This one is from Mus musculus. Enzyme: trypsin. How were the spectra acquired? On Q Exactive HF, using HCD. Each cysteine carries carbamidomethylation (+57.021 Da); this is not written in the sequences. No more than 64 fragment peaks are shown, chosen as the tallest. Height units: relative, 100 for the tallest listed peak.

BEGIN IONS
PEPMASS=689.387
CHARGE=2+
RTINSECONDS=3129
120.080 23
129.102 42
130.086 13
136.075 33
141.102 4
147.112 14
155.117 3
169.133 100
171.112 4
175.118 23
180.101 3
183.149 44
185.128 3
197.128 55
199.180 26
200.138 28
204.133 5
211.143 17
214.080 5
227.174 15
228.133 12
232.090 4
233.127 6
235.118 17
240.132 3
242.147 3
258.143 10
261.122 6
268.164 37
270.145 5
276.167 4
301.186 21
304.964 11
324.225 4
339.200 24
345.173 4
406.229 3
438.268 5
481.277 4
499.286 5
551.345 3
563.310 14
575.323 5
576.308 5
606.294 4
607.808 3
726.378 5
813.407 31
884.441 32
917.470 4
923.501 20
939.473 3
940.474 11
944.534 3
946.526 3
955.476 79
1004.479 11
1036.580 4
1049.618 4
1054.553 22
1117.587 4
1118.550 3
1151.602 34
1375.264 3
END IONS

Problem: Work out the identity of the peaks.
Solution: 136.08 is Imm-Y, 175.12 is y1, 199.18 is a2, 227.17 is b2, 242.15 is VAA internal, 268.16 is PVA internal, 276.17 is y2, 324.23 is b3, 339.20 is PVAA internal, 563.31 is y5, 576.31 is y11++, 726.38 is y6, 813.41 is y7, 884.44 is y8, 955.48 is y9, 1054.55 is y10, 1151.60 is y11

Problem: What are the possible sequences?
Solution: ILPVAASYSTVTR (firm)

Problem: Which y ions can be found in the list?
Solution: y1, y2, y5, y6, y7, y8, y9, y10 and y11.

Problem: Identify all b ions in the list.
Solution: b2 and b3.

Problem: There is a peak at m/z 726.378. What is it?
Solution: The signal at m/z 726.378 corresponds to y6, namely the last 6 residues (YSTVTR), charge 1+.